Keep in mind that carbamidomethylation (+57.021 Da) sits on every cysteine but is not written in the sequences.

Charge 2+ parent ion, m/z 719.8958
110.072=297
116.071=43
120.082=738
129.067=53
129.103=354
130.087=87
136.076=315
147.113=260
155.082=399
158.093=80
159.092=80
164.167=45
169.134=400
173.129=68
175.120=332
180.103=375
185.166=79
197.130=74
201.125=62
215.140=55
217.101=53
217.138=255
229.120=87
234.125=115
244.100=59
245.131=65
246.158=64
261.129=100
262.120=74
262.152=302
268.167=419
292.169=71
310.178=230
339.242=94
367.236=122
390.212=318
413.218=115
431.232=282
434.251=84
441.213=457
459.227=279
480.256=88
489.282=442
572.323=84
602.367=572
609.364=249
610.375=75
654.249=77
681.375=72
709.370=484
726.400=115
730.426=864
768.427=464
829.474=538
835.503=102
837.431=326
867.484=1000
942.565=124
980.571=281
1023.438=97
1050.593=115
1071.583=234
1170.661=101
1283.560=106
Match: [Gln->pyro-Glu]-QISFIHQLVQSR
How sure: 99%
Modified residues: cyclisation to pyroglutamate on the N-terminus
Monoisotopic mass: 1437.7728 Da
Error: +2.9 ppm
Share of listed intensity explained: 51%
Protein: Mediator of RNA polymerase II transcription subunit 14 (MED14, O60244)
Location: 270-281
Species: Homo sapiens
Measured neutral mass: 1437.777 Da
Explained peaks: immonium H 110.072 | immonium F 120.082 | y(1)-NH3 158.093 | internal IS-CO 173.129 | y(1) 175.120 | a(2) 197.130 | internal IS 201.125 | y(2) 262.152 | y(3) 390.212 | a(4) 431.232 | y(7)²⁺ 434.251 | b(4)-H2O 441.213 | b(4) 459.227 | y(4) 489.282 | y(5) 602.367 | a(6) 681.375 | b(6) 709.370 | y(6) 730.426 | b(7) 837.431 | y(7) 867.484 | y(8) 980.571

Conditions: Sample source (organism): Homo sapiens. The technique used to fragment the peptides was HCD.